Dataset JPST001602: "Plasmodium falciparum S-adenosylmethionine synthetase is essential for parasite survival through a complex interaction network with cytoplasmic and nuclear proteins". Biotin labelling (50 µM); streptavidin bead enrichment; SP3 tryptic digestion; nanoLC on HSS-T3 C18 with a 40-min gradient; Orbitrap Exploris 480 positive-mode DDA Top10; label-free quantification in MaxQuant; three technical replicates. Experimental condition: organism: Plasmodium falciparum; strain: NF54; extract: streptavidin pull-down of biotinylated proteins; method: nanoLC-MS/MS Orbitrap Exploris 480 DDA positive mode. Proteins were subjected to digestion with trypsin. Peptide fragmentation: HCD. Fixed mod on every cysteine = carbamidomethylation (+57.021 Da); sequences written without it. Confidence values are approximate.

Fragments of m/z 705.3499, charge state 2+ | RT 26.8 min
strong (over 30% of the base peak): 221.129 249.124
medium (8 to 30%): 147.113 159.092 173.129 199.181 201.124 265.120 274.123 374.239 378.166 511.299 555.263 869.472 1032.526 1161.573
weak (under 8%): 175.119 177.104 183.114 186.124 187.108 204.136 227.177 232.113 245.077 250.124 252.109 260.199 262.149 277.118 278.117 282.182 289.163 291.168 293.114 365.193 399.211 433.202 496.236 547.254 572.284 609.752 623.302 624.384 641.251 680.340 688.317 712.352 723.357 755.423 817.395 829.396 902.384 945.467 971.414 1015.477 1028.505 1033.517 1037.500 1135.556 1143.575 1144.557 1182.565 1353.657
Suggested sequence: TFEYNMIHNIK (near certain)
Elemental formula: C64H96N16O18S
Theoretical neutral mass: 1408.6809 Da
Bond coverage: 9 of 10
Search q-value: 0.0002
Observed mass: 1408.685 Da
Order not fixed by the main ion series: T1-F2
Assigned peaks:
a2: 221.129
b2: 249.124
y4: 511.299
y1: 147.113
y9: 1161.573
y8: 1032.526
y7: 869.472
b3: 378.166
y3: 374.239
int. EY-CO: 265.120
y5: 624.384
int. NMIH: 496.236
int. HN: 252.109
int. FE: 277.118
y6: 755.423
y9-NH3: 1144.557
int. IHN: 365.193
y2: 260.199
y9-H2O(2+): 572.284
int. EY: 293.114